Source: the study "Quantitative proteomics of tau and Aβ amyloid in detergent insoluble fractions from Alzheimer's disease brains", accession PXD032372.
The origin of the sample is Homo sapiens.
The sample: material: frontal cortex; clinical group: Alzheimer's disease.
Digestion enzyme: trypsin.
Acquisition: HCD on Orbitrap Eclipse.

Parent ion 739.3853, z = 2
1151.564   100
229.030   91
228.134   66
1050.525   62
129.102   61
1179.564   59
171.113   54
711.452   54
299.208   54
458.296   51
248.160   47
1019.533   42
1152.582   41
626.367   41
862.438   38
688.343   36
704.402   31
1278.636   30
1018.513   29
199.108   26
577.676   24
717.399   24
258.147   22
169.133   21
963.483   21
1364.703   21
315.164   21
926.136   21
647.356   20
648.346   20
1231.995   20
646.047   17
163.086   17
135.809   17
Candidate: IGGVTSTSQSWVQK (confident)
Matched intensity: 38% | Bonds covered: 8 of 13 | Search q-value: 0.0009 | Protein match: Band 4.1-like protein 3 (EPB41L3, Q9Y2J2) | Protein positions: 812-825 | Precursor neutral mass: 1476.756 Da | Cleavage: one end was not made by the enzyme
Matched peaks: y1-H2O = 129.102, b2 = 171.113, b3 = 228.134, y2-NH3 = 258.147, internal GGVT = 315.164, y5 = 647.356, y7 = 862.438, y8 = 963.483, y9 = 1050.525, y10 = 1151.564, y13 = 1364.703